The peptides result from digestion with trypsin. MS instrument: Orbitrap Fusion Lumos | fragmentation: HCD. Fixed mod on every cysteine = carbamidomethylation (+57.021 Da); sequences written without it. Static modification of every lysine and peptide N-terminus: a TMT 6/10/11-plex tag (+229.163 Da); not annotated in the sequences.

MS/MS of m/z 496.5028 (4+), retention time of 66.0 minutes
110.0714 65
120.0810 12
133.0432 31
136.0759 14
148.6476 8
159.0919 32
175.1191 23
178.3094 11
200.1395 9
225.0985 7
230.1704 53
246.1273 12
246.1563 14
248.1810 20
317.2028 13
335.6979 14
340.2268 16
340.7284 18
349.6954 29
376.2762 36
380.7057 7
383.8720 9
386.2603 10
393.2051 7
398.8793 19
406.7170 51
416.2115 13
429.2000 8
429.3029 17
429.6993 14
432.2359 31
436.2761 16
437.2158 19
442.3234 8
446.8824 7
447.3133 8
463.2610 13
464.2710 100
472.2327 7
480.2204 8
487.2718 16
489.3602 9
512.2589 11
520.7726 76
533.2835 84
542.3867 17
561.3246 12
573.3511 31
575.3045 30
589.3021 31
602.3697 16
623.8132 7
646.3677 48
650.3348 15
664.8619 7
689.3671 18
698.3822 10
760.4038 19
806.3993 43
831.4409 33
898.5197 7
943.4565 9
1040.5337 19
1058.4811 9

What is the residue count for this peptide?
14 residues long.

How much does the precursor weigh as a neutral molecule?
The calculation (m/z − 1.00728) × 4 returns 1981.982 Da.

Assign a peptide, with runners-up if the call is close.
1) SFPHNIDHCLTWAR: 0.99

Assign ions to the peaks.
| m/z | ion |
|---|---|
| 175.12 | y1 |
| 246.16 | y2 |
| 432.24 | y3 |
| 533.28 | y4 |
| 646.37 | y5 |
| 806.40 | y6 |
| 943.46 | y7 |
| 472.23 | y7^2 |
| 1058.48 | y8 |
| 317.20 | b1 |
| 464.27 | b2 |
| 561.32 | b3 |
| 698.38 | b4 |
| 349.70 | b4^2 |
| 406.72 | b5^2 |
| 463.26 | b6^2 |
| 1040.53 | b7 |
| 520.77 | b7^2 |
| 589.30 | b8^2 |
| 393.21 | b8^3 |
| 512.26 | b7-17^2 |
| 436.28 | a2 |
| 480.22 | internal-HNID |
| 110.07 | imm(H) |
| 120.08 | imm(F) |
| 133.04 | imm(C(cam)) |
| 159.09 | imm(W) |
| 230.17 | whole tag |